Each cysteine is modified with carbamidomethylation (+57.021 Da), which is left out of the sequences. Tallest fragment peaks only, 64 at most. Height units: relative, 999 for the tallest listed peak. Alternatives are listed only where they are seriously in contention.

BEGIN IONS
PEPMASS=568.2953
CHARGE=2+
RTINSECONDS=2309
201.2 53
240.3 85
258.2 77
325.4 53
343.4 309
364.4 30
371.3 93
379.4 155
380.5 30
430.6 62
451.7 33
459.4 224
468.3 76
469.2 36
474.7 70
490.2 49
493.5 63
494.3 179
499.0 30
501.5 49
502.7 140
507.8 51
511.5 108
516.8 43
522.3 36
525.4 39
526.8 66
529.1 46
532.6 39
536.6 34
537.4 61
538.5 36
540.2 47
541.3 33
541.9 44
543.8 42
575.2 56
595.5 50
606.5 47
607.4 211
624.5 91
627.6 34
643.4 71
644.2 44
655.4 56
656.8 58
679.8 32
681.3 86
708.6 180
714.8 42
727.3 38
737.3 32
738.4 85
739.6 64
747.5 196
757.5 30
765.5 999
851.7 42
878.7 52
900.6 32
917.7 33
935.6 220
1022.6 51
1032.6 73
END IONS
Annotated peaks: 379.4 = y3; 494.3 = y4; 607.4 = y5; 708.6 = y6; 765.5 = y7; 878.7 = y8; 935.6 = y9; 468.3 = y9^2+; 1022.6 = y10; 201.2 = b2; 258.2 = b3; 371.3 = b4; 757.5 = b8; 747.5 = y7-H2O; 917.7 = y9-H2O; 459.4 = y9-H2O^2+; 240.3 = b3-H2O; 511.5 = b6-H2O; 624.5 = b7-H2O; 343.4 = a4; 380.5 = y3 13C
Proposed peptides:
#1 LSGIGTLDGFR, probability 0.99
Calculated mass: 1134.6033 Da
Precursor neutral mass: 1134.576 Da
Stretches of unproven order: G9-R11

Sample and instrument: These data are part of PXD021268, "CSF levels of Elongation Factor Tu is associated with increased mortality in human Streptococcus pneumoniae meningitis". The sample under study is from Homo sapiens. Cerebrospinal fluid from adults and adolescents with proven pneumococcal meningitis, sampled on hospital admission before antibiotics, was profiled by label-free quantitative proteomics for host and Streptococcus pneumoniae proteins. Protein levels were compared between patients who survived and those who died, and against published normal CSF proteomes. Sample details: material: cerebrospinal fluid; clinical group: pneumococcal meningitis; time: hospital admission, before antibiotics. Peptides were generated by digestion with trypsin. Spectra were recorded on LTQ Orbitrap using CID fragmentation. MS2 resolution: low (0.5 m/z tolerance).